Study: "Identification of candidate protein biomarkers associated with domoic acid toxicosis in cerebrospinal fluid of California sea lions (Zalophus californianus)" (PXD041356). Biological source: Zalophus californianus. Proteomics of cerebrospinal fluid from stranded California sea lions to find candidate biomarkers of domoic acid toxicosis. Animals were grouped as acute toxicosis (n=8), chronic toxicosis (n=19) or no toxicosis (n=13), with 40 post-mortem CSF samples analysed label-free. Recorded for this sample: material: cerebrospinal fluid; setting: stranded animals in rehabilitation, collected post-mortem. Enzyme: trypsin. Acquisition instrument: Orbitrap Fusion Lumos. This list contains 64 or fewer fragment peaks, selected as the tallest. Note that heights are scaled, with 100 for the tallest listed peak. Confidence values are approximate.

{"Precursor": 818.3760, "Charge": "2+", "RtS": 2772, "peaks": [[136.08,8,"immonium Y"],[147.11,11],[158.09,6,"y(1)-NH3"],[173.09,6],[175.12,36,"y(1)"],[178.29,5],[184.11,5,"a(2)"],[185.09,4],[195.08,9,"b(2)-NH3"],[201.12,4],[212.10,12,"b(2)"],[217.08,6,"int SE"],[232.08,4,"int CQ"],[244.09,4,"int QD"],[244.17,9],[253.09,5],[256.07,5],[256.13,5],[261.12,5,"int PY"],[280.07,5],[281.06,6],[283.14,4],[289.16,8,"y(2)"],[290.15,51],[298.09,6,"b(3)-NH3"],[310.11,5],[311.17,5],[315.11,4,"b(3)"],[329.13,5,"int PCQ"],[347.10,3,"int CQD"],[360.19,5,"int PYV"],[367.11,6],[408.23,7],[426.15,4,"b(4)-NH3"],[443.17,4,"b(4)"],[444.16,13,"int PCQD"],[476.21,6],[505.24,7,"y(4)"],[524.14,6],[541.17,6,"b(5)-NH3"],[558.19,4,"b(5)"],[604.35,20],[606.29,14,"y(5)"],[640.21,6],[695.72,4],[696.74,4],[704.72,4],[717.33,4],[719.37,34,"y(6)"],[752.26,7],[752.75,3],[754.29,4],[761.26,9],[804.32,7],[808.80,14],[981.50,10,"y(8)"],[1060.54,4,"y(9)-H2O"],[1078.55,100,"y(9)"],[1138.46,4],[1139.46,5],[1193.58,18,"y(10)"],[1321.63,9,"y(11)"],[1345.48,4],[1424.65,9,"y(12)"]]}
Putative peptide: NPCQDPYVLTSENR (99%)
Elemental formula: C68H106N20O25S; Calculated monoisotopic mass: 1634.7359 Da; Error: +1.0 ppm; Bonds covered: 10 of 13; Residues the ladder does not order: N1-P2, Y7-V8, S11-E12